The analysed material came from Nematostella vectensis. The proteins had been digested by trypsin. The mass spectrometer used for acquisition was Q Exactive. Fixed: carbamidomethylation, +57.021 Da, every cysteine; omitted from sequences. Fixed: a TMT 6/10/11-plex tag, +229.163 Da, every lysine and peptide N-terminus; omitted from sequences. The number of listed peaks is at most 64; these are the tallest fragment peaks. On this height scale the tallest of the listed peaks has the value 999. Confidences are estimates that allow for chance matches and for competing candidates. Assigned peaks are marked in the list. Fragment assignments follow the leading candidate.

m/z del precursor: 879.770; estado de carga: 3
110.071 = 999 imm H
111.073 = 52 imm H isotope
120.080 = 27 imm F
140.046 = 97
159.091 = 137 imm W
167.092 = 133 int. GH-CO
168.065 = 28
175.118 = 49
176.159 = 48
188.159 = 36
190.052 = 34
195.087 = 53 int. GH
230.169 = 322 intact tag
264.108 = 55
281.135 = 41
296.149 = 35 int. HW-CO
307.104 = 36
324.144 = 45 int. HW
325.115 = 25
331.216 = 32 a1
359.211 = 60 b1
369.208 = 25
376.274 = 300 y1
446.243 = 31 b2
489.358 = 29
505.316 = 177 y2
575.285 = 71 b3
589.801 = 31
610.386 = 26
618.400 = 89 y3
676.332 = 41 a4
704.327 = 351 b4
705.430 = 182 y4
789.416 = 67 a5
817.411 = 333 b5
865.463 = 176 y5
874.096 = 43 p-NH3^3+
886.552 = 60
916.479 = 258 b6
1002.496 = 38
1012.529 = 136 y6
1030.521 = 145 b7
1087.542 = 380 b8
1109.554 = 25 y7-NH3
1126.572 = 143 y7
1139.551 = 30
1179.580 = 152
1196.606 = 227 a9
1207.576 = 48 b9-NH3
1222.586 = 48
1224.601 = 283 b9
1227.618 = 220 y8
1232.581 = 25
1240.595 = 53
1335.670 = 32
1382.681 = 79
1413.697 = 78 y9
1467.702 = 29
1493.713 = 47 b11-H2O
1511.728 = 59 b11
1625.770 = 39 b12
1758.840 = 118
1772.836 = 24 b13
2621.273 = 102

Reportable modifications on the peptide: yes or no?
No, there is none to report.

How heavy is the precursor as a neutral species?
From (m/z − 1.00728) × 3 we get 2636.288 Da.

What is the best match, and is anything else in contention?
ESEEIVNGHWTNFCSLEK (0.99)

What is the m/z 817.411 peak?
m/z 817.411 represents b5, namely the first 5 residues (ESEEI), charge 1+.

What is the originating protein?
MARVEL domain-containing protein (NEMVEDRAFT_v1g240137, A7RRC8), residues 129 to 146.

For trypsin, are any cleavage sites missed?
None were missed.

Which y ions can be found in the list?
y1, y2, y3, y4, y5, y6, y7, y8 and y9.